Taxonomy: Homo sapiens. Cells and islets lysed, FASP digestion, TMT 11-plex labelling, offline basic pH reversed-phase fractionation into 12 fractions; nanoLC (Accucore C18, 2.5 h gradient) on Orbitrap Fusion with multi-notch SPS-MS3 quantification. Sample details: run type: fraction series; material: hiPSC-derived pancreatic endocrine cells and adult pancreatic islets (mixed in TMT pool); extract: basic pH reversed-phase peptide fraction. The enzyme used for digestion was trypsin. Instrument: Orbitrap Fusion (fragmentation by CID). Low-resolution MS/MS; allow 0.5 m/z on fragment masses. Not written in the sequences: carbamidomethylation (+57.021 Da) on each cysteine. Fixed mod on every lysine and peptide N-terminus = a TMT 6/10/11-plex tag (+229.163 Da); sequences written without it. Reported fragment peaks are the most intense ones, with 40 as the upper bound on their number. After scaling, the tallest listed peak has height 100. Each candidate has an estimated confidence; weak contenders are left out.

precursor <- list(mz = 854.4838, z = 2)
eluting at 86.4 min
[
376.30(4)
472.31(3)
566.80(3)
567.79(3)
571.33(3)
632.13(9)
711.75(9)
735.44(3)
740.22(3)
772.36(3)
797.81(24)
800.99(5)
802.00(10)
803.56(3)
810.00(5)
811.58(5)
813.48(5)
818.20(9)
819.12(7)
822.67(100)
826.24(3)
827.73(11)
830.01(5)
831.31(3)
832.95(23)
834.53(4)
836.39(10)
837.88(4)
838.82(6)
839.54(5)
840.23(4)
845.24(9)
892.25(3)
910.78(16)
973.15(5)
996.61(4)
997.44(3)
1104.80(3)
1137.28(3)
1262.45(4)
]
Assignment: EIVAESDVM[Oxidation]LK, 0.90
PTMs: oxidation on M9
Elemental formula: C69[13C]8H132N14[15N]2O24S
Calculated monoisotopic mass: 1706.9530 Da
Intensity explained: 6%
Backbone bonds with an ion: 3 of 10
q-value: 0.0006
Protein match: Cytosolic 5'-nucleotidase 3A (NT5C3A, Q9H0P0)
Location: 172-182
Organism: Homo sapiens
Observed mass: 1706.953 Da
Assignments:
376.30: y1
735.44: y4
571.33: b3
845.24: precursor-H2O²⁺